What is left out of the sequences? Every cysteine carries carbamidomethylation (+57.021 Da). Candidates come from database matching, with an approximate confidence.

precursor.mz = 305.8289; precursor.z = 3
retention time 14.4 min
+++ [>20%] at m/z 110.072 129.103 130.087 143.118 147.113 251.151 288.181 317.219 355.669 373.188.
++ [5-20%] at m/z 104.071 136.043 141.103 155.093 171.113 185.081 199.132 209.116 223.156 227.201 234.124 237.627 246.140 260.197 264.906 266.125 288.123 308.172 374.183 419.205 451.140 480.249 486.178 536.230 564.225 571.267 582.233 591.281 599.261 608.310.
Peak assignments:
* 110.07 = imm. H
* 129.10 = y1-H2O
* 130.09 = y1-NH3
* 143.12 = a2
* 147.11 = y1
* 171.11 = b2
* 223.16 = int LH-CO
* 251.15 = int LH
* 260.20 = y2
* 266.13 = int HQ
* 308.17 = b3
* 317.22 = y3
* 373.19 = y6^2
* 419.21 = b4-NH3
* 480.25 = y4
* 486.18 = int HQM(+31.99)G
* 571.27 = a5
* 582.23 = b5-NH3
* 591.28 = y5-NH3
* 599.26 = b5
* 608.31 = y5
Best match: GLHQM(+31.99)GIK
Confidence: probable
PTMs: dioxidation on M5 | Formula: C38H66N12O12S | Explained intensity: 71% | Bond coverage: 6 of 7 | Protein match: Filamin-C (FLNC, Q14315) | Residues: 1832-1839 | Species: Homo sapiens | Measured neutral mass: 914.465 Da | Order taken from the database: G1-L2

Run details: The sample comes from Homo sapiens. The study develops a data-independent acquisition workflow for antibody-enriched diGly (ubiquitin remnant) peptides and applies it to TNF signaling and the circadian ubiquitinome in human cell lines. Conditions of this sample: strain: U2OS; material: cells; treatment: MG132 (proteasome inhibitor); dose: 10 µM; time: 4 h; medium: DMEM with 10% fetal bovine serum; extract: diGly (K-ε-GG) antibody enrichment; fraction: pool P1. Proteins were proteolysed with trypsin. Fragmentation: HCD; instrument: Q Exactive.